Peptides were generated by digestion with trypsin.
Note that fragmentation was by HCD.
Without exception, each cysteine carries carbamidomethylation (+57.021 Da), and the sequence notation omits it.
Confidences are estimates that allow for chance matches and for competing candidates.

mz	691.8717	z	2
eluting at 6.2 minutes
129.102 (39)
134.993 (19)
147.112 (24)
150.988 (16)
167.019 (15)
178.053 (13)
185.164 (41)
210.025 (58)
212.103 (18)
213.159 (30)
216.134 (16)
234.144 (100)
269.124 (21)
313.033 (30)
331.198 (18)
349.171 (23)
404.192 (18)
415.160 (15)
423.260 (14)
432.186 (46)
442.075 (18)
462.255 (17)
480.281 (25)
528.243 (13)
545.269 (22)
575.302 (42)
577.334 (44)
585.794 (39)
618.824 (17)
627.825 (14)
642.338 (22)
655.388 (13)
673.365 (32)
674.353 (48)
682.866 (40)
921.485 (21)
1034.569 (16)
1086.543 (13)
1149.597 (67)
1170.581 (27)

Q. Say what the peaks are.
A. 234.144 = y2 | 1149.597 = b10 | 575.302 = b10(2+) | 185.164 = a2 | 682.866 = prec-H2O(2+) | 585.794 = y10(2+) | 129.102 = y1-H2O | 213.159 = b2 | 1170.581 = y10 | 147.112 = y1 | 349.171 = y3 | 642.338 = y11(2+) | 921.485 = b8 | 618.824 = b11(2+) | 462.255 = y4 | 1034.569 = b9 | 216.134 = y2-H2O | 655.388 = b6

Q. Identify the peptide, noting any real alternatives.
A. VLAQSRHELDSK
Match confidence: firm

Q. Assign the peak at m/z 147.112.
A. Ion y1 is the peak at m/z 147.112: the last residue (K), charge 1+.

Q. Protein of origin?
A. RNA-binding protein Musashi homolog 1 (MSI1, O43347), residues 77 to 88.

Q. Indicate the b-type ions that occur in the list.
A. b2, b6, b8, b9, b10 and b11.